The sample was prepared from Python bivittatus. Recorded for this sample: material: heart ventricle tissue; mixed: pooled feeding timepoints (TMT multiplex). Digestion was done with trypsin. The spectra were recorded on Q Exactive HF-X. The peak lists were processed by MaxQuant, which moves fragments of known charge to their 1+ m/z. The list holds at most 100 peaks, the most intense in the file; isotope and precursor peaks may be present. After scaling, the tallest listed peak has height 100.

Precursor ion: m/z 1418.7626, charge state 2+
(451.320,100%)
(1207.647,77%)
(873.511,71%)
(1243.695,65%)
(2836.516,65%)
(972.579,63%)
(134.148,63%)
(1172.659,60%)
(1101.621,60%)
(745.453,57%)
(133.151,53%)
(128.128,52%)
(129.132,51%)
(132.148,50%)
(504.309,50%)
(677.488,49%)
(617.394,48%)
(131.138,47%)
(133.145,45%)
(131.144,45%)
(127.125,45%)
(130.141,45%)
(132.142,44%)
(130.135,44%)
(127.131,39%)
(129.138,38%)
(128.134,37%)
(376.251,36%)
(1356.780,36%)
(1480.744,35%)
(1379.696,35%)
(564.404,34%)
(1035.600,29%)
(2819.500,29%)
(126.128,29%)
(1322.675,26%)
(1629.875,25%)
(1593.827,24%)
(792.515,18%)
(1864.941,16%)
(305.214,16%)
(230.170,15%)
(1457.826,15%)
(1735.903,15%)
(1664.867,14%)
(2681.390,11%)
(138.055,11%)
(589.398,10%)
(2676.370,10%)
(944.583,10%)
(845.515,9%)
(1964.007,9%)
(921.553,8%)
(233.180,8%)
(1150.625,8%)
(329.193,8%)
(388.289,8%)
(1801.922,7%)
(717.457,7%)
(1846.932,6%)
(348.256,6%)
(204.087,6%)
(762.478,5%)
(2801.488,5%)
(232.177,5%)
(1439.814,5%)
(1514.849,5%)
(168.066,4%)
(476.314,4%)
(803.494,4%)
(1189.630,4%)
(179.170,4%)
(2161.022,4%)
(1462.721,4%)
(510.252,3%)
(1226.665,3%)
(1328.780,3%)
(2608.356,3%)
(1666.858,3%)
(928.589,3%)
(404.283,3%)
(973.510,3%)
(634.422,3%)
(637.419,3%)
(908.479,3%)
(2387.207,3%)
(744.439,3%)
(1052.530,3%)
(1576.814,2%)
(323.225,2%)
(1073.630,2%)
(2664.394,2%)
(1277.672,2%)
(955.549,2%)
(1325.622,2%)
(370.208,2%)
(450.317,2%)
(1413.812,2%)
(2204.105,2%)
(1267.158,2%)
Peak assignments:
451.320 y1
1207.647 y8
873.511 b5
1243.695 b9
2836.516 precursor
972.579 b6
134.148 reporter ion
1172.659 b8
1101.621 b7
745.453 b4
133.151 reporter ion
128.128 reporter ion
129.132 reporter ion
132.148 reporter ion
504.309 b2
677.488 y3
617.394 b3
131.138 reporter ion
133.145 reporter ion
131.144 reporter ion
127.125 reporter ion
130.141 reporter ion
132.142 reporter ion
130.135 reporter ion
127.131 reporter ion
129.138 reporter ion
128.134 reporter ion
376.251 b1
1356.780 b10
1480.744 y11
1379.696 y10
564.404 y2
1035.600 y6
126.128 reporter ion
1322.675 y9
1629.875 b13
1593.827 y12
792.515 y4
1864.941 y15
305.214 whole tag
1457.826 b11
1735.903 y14
1664.867 y13
589.398 a3
944.583 a6
845.515 a5
1964.007 y16
921.553 y5
1150.625 y7
1801.922 b15
717.457 a4
1846.932 y15-H2O
348.256 a1
1439.814 b11-H2O
1514.849 b12
476.314 a2
1189.630 y8-H2O
1462.721 y11-H2O
1226.665 b9-NH3
1328.780 a10
973.510 y16-H2O²⁺
1576.814 y12-NH3
1073.630 a7
955.549 b6-NH3
370.208 QLQ internal
Putative IDs:
1. [TMTpro]-AQLQQVEAALTGN[Deamidated]GDNEDLLK[TMTpro]: 99%
Modified residues: a TMTpro tag on the N-terminus, deamidation on N13 and a TMTpro tag on K21; Elemental formula: C109[13C]14H204N28[15N]4O43; Mass error: -0.2 ppm; From protein: Survival of motor neuron-related-splicing factor 30 (SMNDC1, A0A9F2WFT7); Residues: 14-34; Species: Python bivittatus; Stretches of unproven order: none